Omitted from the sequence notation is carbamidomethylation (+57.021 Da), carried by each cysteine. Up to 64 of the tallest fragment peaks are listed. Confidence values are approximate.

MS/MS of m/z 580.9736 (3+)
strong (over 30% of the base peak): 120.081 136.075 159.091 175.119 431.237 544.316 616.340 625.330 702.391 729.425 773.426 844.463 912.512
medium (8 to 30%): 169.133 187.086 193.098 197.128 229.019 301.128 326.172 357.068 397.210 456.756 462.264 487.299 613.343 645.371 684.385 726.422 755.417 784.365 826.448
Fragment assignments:
175.119,y_1 +R
431.237,y_4 +NAA
544.316,y_5 +I
645.371,y_6 +T
702.391,y_7 +G
773.426,y_8 +A
844.463,y_9 +A
301.128,b_3 +GGW
784.365,b_8
684.385,y_7-H2O
755.417,y_8-H2O
826.448,y_9-H2O
169.133,int(PV-CO)
197.128,int(PV)
326.172,int(PVE)
397.210,int(PVEA)
159.091,Imm-W
Proposed sequence: GGWSPVEALAAGTINAAR
Probability correct: 99%
Also possible: none close
Mods: none; Share of listed intensity explained: 57%; Bond coverage: 9 of 17; Precursor neutral mass: 1739.899 Da; Order not shown by the fragments: G1-W3, S4-A8, N15-A17
Likely also present: RNLTGAINAVIEAAGLR/3 at m/z 580.34, with y_5 487.299, b_6 613.343, y_6 616.340, b_7 726.422, y_7 729.425

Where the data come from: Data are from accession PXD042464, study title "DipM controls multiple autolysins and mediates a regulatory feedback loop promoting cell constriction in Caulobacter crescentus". Source species: Caulobacter vibrioides. The sample: strain: NA1000 derivative; material: cells; extract: anti-FLAG co-immunoprecipitation after formaldehyde crosslinking. The proteins had been digested by trypsin. The peptide ions were fragmented by HCD; the mass spectrometer was Q Exactive Plus.